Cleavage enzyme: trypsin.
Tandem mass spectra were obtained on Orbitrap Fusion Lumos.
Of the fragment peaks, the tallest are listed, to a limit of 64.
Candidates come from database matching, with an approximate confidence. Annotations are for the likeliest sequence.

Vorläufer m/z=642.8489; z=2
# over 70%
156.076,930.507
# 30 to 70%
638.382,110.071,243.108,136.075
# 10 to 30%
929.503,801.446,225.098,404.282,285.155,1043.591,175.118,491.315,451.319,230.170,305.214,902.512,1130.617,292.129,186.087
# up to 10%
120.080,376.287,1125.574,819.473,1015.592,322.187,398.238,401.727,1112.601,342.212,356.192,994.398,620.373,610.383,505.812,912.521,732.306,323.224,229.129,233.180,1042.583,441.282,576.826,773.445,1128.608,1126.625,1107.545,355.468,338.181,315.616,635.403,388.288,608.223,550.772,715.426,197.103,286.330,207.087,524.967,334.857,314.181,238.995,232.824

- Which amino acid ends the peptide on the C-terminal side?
  That is histidine (H).

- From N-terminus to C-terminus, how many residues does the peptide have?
  Peptide length = 8 residues.

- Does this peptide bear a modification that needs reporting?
  Yes, report a TMTpro tag on the N-terminus.

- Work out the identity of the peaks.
  * 156.08 = y1
* 638.38 = b3
* 110.07 = imm. H
* 243.11 = y2
* 136.08 = imm. Y
* 929.50 = b5
* 801.45 = b4
* 225.10 = y2-18
* 404.28 = b1
* 491.32 = b2
* 305.21 = tag ion
* 292.13 = YQ internal
* 120.08 = imm. F
* 376.29 = a1
* 1112.60 = b7-17
* 356.19 = y3
* 620.37 = b3-18
* 610.38 = a3
* 1042.58 = b6
* 773.45 = a4
* 338.18 = y3-18

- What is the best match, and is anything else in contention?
  (tmtpro)-VSFYQLSH (confident, 99%)

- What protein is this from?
  Sarcoplasmic/endoplasmic reticulum calcium ATPase 2 (Atp2a2, O55143), residues 864 to 871.

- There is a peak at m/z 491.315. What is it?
  m/z: 491.315 | Ion: b2 | Description: the first 2 residues (VS), charge 1+

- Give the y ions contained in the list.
  y1, y2 and y3.

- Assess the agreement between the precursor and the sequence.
  Theory gives m/z 642.8490; the error is then -0.2 ppm.